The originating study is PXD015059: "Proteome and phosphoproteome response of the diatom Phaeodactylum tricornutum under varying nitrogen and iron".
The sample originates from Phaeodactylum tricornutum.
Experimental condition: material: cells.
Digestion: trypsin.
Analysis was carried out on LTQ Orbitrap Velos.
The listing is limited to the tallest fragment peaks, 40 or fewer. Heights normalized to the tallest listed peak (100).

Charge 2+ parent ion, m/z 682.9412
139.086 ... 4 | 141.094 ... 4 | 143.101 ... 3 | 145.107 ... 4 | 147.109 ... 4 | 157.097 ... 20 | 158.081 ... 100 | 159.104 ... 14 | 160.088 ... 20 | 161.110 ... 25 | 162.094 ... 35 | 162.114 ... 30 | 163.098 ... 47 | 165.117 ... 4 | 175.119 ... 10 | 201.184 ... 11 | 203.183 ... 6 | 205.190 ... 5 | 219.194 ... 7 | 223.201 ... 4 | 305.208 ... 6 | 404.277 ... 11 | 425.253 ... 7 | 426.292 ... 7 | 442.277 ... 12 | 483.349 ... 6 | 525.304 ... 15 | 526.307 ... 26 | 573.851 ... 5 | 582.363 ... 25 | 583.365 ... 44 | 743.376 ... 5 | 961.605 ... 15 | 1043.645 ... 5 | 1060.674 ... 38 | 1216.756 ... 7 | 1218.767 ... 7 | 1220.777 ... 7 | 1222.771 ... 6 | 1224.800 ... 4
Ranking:
* (itraq8)-VSK(itraq8)PGLR: 90%
Modifications: an iTRAQ 8-plex tag on the N-terminus and an iTRAQ 8-plex tag on K3; Matched intensity: 15%; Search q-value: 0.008; From protein: Small ribosomal subunit protein uS8c (rps8, A0T0J2); Residues: 80-86; Precursor neutral mass: 1363.868 Da; Order taken from the database: S2-K3, P4-L6
Peak labels: 175.119 (y1); 442.277 (y4); 961.605 (y6); 404.277 (b1); 425.253 (y4-NH3); 1060.674 (b5-NH3)